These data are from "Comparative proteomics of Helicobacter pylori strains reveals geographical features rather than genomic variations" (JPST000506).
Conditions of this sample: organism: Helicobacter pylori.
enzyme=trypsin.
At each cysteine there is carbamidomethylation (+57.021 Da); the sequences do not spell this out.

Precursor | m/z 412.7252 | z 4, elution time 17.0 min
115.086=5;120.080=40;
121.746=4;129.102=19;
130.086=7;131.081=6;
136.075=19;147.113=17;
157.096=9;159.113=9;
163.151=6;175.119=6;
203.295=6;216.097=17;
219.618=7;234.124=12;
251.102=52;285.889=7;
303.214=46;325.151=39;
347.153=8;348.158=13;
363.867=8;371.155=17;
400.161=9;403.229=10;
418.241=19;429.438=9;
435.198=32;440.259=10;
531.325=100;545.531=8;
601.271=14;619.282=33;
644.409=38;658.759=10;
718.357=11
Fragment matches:
147.11 y1 +K
303.21 y2 +R
418.24 y3 +D
531.33 y4 +L
644.41 y5 +I
435.20 b3 +DYR
619.28 b5 +PS
718.36 b6 +V
129.10 y1-H2O
130.09 y1-NH3
601.27 b5-H2O
251.10 a2
216.10 internal-SQ
440.26 internal-RPSV
136.08 immonium Y
Candidate sequences:
* DYRPSVASQILDRK [99%]
Elemental formula: C71H118N22O23; Explained intensity: 64%; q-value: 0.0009; Stretches of unproven order: D1-R3, P4-S5, A7-Q9